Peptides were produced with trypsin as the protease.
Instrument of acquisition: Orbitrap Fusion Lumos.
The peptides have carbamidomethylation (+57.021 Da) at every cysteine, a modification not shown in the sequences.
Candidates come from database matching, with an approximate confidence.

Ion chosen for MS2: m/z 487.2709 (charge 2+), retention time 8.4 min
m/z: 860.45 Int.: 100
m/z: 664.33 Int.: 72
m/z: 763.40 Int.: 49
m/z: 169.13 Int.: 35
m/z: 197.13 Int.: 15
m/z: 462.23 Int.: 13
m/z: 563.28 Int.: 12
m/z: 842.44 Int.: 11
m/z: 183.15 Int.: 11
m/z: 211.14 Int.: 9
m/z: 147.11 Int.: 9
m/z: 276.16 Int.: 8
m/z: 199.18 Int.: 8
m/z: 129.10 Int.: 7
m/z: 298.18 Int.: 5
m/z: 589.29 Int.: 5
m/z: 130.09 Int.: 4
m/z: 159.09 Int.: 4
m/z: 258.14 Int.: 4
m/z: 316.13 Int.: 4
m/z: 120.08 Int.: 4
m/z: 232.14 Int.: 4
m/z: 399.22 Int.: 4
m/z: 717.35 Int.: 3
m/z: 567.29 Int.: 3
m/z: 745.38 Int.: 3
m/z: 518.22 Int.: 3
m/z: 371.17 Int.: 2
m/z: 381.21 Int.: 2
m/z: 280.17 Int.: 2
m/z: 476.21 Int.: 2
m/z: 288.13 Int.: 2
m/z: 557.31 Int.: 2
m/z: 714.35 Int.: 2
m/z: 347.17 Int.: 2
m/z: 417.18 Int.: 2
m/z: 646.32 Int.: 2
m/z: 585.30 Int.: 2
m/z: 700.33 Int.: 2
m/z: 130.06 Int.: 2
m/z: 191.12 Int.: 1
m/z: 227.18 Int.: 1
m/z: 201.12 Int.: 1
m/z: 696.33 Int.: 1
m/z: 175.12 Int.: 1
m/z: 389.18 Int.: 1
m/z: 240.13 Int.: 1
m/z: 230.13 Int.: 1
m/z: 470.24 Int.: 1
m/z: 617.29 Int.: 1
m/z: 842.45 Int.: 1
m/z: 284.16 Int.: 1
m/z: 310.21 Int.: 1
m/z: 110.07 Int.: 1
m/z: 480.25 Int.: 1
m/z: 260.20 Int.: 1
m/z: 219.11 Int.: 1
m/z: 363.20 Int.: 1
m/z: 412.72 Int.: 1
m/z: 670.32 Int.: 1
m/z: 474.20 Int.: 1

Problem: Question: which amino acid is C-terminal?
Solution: The residue is lysine (K).

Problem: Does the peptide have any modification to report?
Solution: Modifications to report: none.

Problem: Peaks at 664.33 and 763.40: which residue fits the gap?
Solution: The residue matching the gap of 99.07 is valine (V), residue mass 99.07.

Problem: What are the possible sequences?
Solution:
1. LPVTTWEK: 0.99

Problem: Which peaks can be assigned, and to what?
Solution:
129.10,y1-H2O+
130.09,y1-NH3+
147.11,y1+
159.09,imm. W
169.13,PV-CO internal
183.15,a2+
197.13,PV internal
201.12,VT internal
211.14,b2+
258.14,y2-H2O+
276.16,y2+
280.17,PVT-H2O internal
288.13,TW internal
298.18,PVT internal
310.21,b3+
316.13,WE internal
371.17,TTW-H2O internal
389.18,TTW internal
399.22,PVTT internal
417.18,TWE internal
462.23,y3+
518.22,TTWE internal
563.28,y4+
585.30,PVTTW internal
646.32,y5-H2O+
664.33,y5+
714.35,PVTTWE internal
745.38,y6-H2O+
763.40,y6+
842.44,y7-H2O+
860.45,y7+

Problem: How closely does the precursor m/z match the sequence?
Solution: That is an error of -0.8 ppm, since the calculated m/z is 487.2713.

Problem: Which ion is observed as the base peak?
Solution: Assignment for m/z 860.45: y7+, i.e. the last 7 residues (PVTTWEK), charge 1+.